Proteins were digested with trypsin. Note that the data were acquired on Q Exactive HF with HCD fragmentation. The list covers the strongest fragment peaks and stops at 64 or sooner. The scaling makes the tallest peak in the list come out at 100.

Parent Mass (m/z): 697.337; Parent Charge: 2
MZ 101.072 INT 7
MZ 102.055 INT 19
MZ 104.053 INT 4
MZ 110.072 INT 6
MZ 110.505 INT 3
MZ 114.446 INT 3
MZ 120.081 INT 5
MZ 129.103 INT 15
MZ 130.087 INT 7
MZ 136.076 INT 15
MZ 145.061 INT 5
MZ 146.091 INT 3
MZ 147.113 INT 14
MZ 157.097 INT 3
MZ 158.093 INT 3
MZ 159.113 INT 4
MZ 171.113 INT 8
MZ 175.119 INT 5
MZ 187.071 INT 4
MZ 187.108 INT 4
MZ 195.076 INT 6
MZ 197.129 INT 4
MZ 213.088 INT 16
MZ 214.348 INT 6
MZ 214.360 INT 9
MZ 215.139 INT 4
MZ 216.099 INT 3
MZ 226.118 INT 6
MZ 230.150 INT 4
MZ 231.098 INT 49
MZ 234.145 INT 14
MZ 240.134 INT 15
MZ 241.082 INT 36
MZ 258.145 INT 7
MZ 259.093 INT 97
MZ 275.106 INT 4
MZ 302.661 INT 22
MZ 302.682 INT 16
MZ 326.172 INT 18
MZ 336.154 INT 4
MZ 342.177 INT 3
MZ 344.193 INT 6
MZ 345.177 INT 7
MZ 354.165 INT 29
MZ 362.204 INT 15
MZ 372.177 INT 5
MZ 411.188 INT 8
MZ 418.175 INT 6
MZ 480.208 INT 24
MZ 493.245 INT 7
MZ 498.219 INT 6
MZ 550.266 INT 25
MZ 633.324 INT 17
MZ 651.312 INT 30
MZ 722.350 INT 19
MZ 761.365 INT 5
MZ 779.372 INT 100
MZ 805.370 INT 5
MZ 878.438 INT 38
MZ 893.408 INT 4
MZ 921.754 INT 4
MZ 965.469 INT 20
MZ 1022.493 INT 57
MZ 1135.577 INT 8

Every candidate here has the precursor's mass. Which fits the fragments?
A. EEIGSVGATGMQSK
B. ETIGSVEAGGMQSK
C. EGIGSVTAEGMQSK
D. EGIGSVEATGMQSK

Choose A, EEIGSVGATGMQSK. Matching b and y ions: 14 for A, 6 for B, 6 for C and 8 for D.

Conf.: very strong, 99%
Interpreted peaks:
* 147.113 = y1 +K
* 234.145 = y2 +S
* 362.204 = y3 +Q
* 493.245 = y4 +M
* 550.266 = y5 +G
* 651.312 = y6 +T
* 722.350 = y7 +A
* 779.372 = y8 +G
* 878.438 = y9 +V
* 965.469 = y10 +S
* 1022.493 = y11 +G
* 1135.577 = y12 +I
* 259.093 = b2 +EE
* 372.177 = b3 +I
* 129.103 = y1-H2O
* 130.087 = y1-NH3
* 344.193 = y3-H2O
* 345.177 = y3-NH3
* 761.365 = y8-H2O
* 241.082 = b2-H2O
* 354.165 = b3-H2O
* 411.188 = b4-H2O
* 498.219 = b5-H2O
* 102.055 = a1
* 231.098 = a2
* 145.061 = GS internal
* 157.097 = VG internal
* 159.113 = SV-CO internal
* 171.113 = IG internal
* 187.108 = SV internal
* 216.099 = QS internal
* 240.134 = IGS-H2O internal
* 258.145 = IGS internal
* 418.175 = TGMQ internal
* 101.072 = Imm-Q
* 104.053 = Imm-M